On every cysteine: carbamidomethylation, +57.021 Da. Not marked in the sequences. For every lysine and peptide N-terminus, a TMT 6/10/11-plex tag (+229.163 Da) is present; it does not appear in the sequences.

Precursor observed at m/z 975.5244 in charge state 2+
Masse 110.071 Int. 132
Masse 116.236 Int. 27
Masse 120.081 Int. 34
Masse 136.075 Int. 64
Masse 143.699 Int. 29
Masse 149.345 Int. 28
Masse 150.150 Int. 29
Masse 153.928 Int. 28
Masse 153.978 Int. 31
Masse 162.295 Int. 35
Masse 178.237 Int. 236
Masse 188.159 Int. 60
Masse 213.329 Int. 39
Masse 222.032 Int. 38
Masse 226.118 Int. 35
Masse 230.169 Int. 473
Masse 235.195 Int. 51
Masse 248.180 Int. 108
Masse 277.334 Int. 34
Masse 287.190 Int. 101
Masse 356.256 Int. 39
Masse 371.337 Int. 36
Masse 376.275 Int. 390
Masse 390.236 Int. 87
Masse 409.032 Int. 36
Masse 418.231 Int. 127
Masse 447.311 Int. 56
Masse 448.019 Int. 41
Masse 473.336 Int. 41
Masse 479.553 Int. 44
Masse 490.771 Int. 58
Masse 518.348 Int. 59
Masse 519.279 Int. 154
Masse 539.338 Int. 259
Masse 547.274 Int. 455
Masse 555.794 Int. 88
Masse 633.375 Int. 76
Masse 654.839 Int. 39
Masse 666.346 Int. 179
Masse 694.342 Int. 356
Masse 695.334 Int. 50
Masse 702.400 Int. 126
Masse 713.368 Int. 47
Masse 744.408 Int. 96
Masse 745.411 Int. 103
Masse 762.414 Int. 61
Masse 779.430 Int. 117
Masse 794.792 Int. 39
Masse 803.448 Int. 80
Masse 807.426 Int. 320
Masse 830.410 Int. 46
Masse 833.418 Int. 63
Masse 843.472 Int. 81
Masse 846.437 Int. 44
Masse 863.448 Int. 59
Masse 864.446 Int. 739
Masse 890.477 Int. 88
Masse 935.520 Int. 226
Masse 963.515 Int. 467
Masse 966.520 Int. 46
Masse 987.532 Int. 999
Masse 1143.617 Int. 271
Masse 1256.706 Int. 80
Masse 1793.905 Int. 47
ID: GMEFLGVPSTYYK [near certain, 99%]
Modifications: only the fixed ones
Elemental formula: C86[13C]8H142N16[15N]2O24S
Error: -1.6 ppm
Share of listed intensity explained: 74%
Observed mass: 1949.034 Da
Peak identities:
Masse 110.071 Int. 132 ?
Masse 116.236 Int. 27 ?
Masse 120.081 Int. 34 imm F
Masse 136.075 Int. 64 imm Y
Masse 143.699 Int. 29 ?
Masse 149.345 Int. 28 ?
Masse 150.150 Int. 29 ?
Masse 153.928 Int. 28 ?
Masse 153.978 Int. 31 ?
Masse 162.295 Int. 35 ?
Masse 178.237 Int. 236 ?
Masse 188.159 Int. 60 ?
Masse 213.329 Int. 39 ?
Masse 222.032 Int. 38 ?
Masse 226.118 Int. 35 ?
Masse 230.169 Int. 473 tag ion
Masse 235.195 Int. 51 ?
Masse 248.180 Int. 108 ?
Masse 277.334 Int. 34 ?
Masse 287.190 Int. 101 b1
Masse 356.256 Int. 39 ?
Masse 371.337 Int. 36 ?
Masse 376.275 Int. 390 y1
Masse 390.236 Int. 87 a2
Masse 409.032 Int. 36 ?
Masse 418.231 Int. 127 b2
Masse 447.311 Int. 56 ?
Masse 448.019 Int. 41 ?
Masse 473.336 Int. 41 ?
Masse 479.553 Int. 44 ?
Masse 490.771 Int. 58 ?
Masse 518.348 Int. 59 ?
Masse 519.279 Int. 154 a3
Masse 539.338 Int. 259 y2
Masse 547.274 Int. 455 b3
Masse 555.794 Int. 88 ?
Masse 633.375 Int. 76 ?
Masse 654.839 Int. 39 ?
Masse 666.346 Int. 179 a4
Masse 694.342 Int. 356 b4
Masse 695.334 Int. 50 ?
Masse 702.400 Int. 126 y3
Masse 713.368 Int. 47 ?
Masse 744.408 Int. 96 ?
Masse 745.411 Int. 103 ?
Masse 762.414 Int. 61 ?
Masse 779.430 Int. 117 a5
Masse 794.792 Int. 39 ?
Masse 803.448 Int. 80 y4
Masse 807.426 Int. 320 b5
Masse 830.410 Int. 46 ?
Masse 833.418 Int. 63 ?
Masse 843.472 Int. 81 ?
Masse 846.437 Int. 44 b6-18
Masse 863.448 Int. 59 ?
Masse 864.446 Int. 739 b6
Masse 890.477 Int. 88 y5
Masse 935.520 Int. 226 a7
Masse 963.515 Int. 467 b7
Masse 966.520 Int. 46 p-18(2+)
Masse 987.532 Int. 999 y6
Masse 1143.617 Int. 271 y8
Masse 1256.706 Int. 80 y9
Masse 1793.905 Int. 47 ?

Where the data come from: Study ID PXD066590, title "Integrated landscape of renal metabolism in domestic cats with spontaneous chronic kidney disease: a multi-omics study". Organism(s): Felis catus. Sample conditions: material: kidney cortex. The proteins underwent trypsin digestion. The mass spectrometer was Orbitrap Fusion Lumos.